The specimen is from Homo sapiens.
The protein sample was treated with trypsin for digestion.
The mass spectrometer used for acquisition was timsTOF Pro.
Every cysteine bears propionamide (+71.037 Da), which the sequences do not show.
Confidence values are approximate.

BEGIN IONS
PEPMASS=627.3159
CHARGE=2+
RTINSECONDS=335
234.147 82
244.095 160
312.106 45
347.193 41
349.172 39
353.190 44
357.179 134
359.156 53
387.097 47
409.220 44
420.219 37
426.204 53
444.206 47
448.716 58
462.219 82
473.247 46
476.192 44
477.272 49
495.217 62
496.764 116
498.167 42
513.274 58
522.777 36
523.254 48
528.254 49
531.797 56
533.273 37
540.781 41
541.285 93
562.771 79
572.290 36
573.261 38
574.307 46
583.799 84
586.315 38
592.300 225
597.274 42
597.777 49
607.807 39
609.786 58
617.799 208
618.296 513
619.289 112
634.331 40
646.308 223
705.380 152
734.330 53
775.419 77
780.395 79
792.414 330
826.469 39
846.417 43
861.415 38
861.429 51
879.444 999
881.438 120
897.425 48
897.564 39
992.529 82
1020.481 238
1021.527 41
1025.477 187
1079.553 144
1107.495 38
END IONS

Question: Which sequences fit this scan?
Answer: SSSISSIDKDSK 99%

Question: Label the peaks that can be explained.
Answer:
y2 234.147
b3-H2O 244.095
y3 349.172
y6++ 353.190
b4-H2O 357.179
int DKD 359.156
b5-H2O 444.206
b5 462.219
y4 477.272
y9++ 496.764
y11++ 583.799
y5 592.300
y6 705.380
y7 792.414
y8-H2O 861.429
y8 879.444
y9 992.529
b10 1020.481
y10 1079.553
b11 1107.495

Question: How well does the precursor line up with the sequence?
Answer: The m/z calculates to 627.3146, so the error is +2.0 ppm.

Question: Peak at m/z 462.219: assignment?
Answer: m/z 462.219 corresponds to b5, i.e. the first 5 residues (SSSIS), charge 1+.

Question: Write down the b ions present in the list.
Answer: b5, b10 and b11.

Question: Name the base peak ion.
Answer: m/z: 879.444 | Ion: y8 | Description: the last 8 residues (SSIDKDSK), charge 1+